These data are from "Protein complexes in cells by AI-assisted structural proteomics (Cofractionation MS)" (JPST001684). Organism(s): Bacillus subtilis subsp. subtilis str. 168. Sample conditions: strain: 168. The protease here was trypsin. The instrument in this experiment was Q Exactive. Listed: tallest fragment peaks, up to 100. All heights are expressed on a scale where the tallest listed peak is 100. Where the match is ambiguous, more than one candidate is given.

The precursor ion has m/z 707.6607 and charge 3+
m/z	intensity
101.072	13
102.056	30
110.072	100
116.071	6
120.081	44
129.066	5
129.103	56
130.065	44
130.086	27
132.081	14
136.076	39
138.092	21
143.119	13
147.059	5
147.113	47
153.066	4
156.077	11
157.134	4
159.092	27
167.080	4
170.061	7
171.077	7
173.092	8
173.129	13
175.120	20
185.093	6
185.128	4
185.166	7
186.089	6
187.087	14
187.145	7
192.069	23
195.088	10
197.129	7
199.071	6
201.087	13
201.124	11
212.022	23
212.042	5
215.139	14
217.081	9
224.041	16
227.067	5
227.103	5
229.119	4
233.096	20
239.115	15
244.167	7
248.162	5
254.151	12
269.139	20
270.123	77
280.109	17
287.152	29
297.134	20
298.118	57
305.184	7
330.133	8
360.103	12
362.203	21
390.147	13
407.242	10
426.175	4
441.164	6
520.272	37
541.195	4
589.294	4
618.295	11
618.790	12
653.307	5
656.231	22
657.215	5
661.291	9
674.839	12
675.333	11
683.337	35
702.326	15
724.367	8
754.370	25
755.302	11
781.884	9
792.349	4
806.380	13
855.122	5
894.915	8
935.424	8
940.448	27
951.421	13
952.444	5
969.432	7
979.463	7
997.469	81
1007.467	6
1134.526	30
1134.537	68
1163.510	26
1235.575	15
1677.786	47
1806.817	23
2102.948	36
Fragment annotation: 147.113: y1 | 248.162: y2 | 305.184: y3 | 362.203: y4 | 520.272: y6 | 683.337: y7 | 754.370: y8 | 940.448: y9 | 997.469: y10 | 1134.537: y11 | 1235.575: y12 | 618.295: y12++ | 674.839: y13++ | 724.367: y14++ | 781.884: y15++ | 1677.786: y16 | 1806.817: y17 | 129.103: y1-H2O | 130.086: y1-NH3 | 116.071: y2-NH3++ | 173.092: y4-NH3++ | 979.463: y10-H2O | 894.915: y17-H2O++ | 297.134: b2-H2O | 298.118: b2-NH3 | 426.175: b3-H2O | 541.195: b4-H2O | 656.231: b5-H2O | 657.215: b5-NH3 | 755.302: b6-H2O | 969.432: b8-H2O | 1163.510: b10-H2O | 792.349: b13-H2O++ | 101.072: a1 | 287.152: a2 | 187.145: int. LT-CO | 195.088: int. HG | 197.129: int. LT-H2O | 215.139: int. LT | 239.115: int. TH | 360.103: int. EDD | 102.056: imm. E | 110.072: imm. H | 136.076: imm. Y | 159.092: imm. W
Assignment: QWEDDVLTHGWAYGTGGTK
Estimated confidence: almost certain
PTMs: none
Formula: C95H133N25O31
Calculated mass: 2119.9599 Da
Mass error: +0.2 ppm
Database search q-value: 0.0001
Protein match: Uncharacterized NAD(P)H oxidoreductase YrkL (yrkL, P54439)
Location: 77-95
Residues the ladder does not order: Q1-W2, G14-T15